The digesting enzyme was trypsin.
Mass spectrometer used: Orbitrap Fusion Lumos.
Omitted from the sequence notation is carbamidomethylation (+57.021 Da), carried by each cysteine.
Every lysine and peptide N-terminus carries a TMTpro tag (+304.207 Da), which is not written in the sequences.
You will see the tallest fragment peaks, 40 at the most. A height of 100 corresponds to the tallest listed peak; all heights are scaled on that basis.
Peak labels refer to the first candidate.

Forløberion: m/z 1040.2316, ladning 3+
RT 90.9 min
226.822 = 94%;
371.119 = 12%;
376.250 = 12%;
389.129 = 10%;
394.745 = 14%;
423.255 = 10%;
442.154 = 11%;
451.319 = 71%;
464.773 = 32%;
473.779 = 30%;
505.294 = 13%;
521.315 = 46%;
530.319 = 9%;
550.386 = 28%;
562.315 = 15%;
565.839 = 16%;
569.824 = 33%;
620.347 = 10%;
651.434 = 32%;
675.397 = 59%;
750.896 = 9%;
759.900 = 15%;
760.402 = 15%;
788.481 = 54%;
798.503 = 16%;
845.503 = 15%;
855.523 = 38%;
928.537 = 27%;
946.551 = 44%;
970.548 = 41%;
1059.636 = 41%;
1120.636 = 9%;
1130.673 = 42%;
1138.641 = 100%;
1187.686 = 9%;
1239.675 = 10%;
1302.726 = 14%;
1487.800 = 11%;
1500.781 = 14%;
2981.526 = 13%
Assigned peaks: 451.319 [y1], 550.386 [y2], 651.434 [y3], 798.503 [y4], 855.523 [y5], 970.548 [y6], 1138.641 [y8], 569.824 [y8++], 620.347 [y9++], 1487.800 [y11], 376.250 [b1], 505.294 [b2], 562.315 [b3], 675.397 [b4], 788.481 [b5], 845.503 [b6], 946.551 [b7], 1059.636 [b8], 1130.673 [b9], 1187.686 [b10], 1302.726 [b11], 1120.636 [y8-H2O], 928.537 [b7-H2O], 1500.781 [b13-H2O], 389.129 [int(GDDT)]
Putative peptide: AEGILGTIAGDDTIFTTPAN(+0.98)GFTVK
Confidence: 0.99
Alternative assignments: none
Modifications: deamidation on N20
Calculated mass: 3117.6731 Da
Explained intensity: 69%
Order not fixed by the main ion series: D12-I14, F15-T16, P18-A19